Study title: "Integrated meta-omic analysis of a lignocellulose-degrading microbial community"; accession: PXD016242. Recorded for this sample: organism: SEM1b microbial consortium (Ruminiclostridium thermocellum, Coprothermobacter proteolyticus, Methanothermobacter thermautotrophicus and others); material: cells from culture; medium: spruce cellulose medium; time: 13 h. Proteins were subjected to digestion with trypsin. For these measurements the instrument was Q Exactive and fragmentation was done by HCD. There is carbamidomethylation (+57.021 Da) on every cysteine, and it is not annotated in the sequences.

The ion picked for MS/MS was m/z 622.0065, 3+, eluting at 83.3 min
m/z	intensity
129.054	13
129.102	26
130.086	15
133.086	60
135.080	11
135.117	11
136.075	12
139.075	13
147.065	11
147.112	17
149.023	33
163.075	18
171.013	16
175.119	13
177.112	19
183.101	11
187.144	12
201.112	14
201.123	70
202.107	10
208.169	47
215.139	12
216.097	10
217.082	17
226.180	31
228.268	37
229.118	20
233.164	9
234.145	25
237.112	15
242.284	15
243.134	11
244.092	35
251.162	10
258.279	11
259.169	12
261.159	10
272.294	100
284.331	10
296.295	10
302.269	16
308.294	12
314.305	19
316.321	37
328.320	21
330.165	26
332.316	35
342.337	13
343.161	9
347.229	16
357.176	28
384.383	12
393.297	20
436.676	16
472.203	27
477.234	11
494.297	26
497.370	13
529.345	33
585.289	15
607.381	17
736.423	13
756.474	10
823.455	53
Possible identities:
- DLNEILETISEIFLSK (confidence 0.99)
Precursor error: +5.3 ppm
Share of listed intensity explained: 31%
Fragment ions: a2 at 201.123, y7 at 823.455, internal-LNE at 357.176, b4 at 472.203, y4 at 494.297, internal-ISE at 330.165, y1-18 at 129.102, y2 at 234.145, b2 at 229.118, y1 at 147.112, y5 at 607.381, y3 at 347.229, y1-17 at 130.086, b5 at 585.289, y6 at 736.423, internal-SEIF at 477.234, b3 at 343.161